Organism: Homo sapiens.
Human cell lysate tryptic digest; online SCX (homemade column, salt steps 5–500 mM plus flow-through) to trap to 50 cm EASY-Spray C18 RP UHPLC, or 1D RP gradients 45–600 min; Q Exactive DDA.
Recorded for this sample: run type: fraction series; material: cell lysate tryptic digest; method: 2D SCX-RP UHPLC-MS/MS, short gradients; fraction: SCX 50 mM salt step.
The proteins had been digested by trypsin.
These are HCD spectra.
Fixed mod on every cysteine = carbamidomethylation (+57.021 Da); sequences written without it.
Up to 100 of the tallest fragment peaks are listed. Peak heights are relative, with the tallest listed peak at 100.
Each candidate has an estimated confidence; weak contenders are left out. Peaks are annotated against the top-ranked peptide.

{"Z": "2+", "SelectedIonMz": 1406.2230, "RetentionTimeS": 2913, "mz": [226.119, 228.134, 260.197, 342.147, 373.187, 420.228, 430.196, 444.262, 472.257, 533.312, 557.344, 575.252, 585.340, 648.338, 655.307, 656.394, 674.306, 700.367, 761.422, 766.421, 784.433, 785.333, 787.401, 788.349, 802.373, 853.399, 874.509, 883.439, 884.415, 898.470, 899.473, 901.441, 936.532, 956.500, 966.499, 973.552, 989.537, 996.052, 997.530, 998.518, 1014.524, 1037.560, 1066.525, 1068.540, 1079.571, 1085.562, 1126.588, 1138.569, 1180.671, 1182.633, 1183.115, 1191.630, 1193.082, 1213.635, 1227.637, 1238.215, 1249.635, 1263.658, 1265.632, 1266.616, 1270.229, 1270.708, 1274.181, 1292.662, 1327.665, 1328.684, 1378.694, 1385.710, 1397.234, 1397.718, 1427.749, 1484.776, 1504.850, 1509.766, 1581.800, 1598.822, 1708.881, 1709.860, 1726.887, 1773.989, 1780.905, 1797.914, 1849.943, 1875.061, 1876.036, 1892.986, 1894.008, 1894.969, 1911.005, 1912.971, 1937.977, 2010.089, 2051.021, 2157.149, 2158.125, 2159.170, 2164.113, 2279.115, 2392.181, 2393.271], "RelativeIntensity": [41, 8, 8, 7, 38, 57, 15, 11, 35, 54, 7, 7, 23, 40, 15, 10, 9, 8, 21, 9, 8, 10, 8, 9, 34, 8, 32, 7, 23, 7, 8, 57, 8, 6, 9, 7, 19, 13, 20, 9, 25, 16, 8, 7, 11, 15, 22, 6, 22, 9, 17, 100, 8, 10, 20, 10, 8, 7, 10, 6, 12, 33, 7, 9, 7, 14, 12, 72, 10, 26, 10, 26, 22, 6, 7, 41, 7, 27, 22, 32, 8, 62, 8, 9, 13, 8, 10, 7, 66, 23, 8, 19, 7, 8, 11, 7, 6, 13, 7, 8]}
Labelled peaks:
y2+ 260.197
y3+ 420.228
y4+ 533.312
y5+ 648.338
y6+ 761.422
y7+ 874.509
y8+ 989.537
y9+ 1126.588
y10+ 1227.637
y11+ 1328.684
y12+ 1385.710
y13+ 1484.776
y14+ 1598.822
y15+ 1726.887
y16+ 1797.914
y16++ 899.473
y17+ 1911.005
y18+ 2010.089
y19+ 2157.149
y21++ 1191.630
y23++ 1292.662
b2+ 228.134
b4+ 430.196
b6+ 655.307
b7+ 802.373
b8+ 901.441
b9+ 1014.524
b10+ 1085.562
b11+ 1213.635
b12+ 1327.665
b19+ 2051.021
b20+ 2164.113
b21+ 2279.115
y14-NH3+ 1581.800
y15-H2O+ 1708.881
y15-NH3+ 1709.860
y16-NH3+ 1780.905
y17-H2O+ 1892.986
y21-H2O++ 1182.633
y21-NH3++ 1183.115
b8-H2O+ 883.439
b8-NH3+ 884.415
b10-NH3+ 1068.540
p-H2O++ 1397.234
p-NH3++ 1397.718
internal-PQ 226.119
internal-PQF 373.187
internal-PQFV 472.257
internal-PQFVL 585.340
Likeliest peptide: LNSDPQFVLAQNVGTTHDLLDICLK - secure
Mass error: +1.5 ppm | Matched intensity: 69% | Bonds covered: 20 of 24 | Organism: Homo sapiens